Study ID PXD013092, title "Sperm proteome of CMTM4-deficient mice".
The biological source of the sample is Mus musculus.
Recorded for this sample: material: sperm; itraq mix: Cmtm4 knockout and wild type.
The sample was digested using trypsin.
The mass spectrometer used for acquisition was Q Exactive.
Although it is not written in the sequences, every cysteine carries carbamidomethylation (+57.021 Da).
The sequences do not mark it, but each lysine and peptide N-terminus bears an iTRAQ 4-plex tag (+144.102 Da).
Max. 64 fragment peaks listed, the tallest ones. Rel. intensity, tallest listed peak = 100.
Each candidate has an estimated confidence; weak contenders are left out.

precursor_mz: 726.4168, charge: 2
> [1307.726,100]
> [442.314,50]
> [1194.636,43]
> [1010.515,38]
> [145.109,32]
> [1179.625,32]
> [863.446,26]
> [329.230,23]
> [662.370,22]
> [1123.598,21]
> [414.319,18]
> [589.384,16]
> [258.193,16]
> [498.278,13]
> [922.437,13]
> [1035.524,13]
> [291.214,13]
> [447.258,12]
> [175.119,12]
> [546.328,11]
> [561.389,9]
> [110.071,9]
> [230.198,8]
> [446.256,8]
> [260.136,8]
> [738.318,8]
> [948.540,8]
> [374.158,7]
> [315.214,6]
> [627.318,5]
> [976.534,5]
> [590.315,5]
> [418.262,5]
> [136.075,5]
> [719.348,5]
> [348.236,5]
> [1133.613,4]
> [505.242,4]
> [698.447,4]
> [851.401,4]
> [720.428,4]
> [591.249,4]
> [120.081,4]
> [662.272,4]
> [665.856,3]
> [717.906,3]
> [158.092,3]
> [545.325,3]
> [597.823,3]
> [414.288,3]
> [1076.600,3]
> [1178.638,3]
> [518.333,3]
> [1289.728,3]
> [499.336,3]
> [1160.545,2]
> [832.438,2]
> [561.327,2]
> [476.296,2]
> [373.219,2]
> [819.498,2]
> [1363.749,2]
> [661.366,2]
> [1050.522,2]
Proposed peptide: LALFHVEQGK plus a sodium ion in place of a proton (+21.982 Da), site not determined
Reliability: highly likely
From protein: Isoaspartyl peptidase/L-asparaginase (Asrgl1, Q8C0M9)
Residues: 250-259
Protein's organism: Mus musculus
Marked peaks: 442.314: b3, 1194.636: y9, 1010.515: y7, 145.109: intact tag, 863.446: y6, 329.230: b2, 1123.598: y8, 414.319: a3, 589.384: b4, 258.193: b1, 291.214: y1, 561.389: a4, 110.071: imm. H, 230.198: a1, 948.540: a7, 627.318: y4, 976.534: b7, 348.236: y2, 120.081: imm. F, 717.906: precursor-NH3 2+, 597.823: y9 2+, 476.296: y3